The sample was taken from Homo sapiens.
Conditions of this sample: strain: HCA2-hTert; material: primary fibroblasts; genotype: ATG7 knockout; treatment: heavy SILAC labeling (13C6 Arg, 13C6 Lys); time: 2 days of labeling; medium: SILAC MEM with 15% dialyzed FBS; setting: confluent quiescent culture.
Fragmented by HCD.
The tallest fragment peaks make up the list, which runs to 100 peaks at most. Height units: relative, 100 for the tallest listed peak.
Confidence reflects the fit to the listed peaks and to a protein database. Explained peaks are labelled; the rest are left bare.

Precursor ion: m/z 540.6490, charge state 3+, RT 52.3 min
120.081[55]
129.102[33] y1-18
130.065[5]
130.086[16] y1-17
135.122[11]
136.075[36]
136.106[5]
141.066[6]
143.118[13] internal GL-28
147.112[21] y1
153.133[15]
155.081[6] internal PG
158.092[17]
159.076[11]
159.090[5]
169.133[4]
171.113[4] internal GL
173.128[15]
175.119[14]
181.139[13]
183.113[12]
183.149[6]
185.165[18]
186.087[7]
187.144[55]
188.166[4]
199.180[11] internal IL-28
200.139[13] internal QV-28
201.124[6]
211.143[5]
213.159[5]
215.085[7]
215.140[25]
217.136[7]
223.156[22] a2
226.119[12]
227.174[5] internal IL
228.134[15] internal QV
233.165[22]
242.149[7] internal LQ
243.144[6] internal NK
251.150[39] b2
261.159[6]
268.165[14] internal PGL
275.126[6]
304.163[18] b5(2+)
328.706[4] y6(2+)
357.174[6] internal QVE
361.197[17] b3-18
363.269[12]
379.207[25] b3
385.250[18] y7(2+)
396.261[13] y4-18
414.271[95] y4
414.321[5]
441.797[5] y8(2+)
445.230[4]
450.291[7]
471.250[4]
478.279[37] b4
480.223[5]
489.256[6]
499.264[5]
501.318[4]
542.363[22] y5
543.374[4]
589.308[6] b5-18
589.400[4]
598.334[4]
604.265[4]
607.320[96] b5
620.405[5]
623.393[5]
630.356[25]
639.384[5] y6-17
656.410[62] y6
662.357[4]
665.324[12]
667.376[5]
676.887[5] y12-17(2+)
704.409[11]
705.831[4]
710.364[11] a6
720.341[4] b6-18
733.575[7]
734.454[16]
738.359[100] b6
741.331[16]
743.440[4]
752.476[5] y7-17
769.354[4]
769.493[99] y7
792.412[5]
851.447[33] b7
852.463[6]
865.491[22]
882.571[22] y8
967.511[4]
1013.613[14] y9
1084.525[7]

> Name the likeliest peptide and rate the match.
HLQVEMILNKPGLK [firm, 99%]

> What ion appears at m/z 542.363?
You are looking at y5 at m/z 542.363, which corresponds to the last 5 residues (KPGLK), charge 1+.

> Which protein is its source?
Aldo-keto reductase family 1 member B1 (AKR1B1, P15121), residues 164 to 177.

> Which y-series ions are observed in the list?
y1, y4, y5, y6, y7, y8 and y9.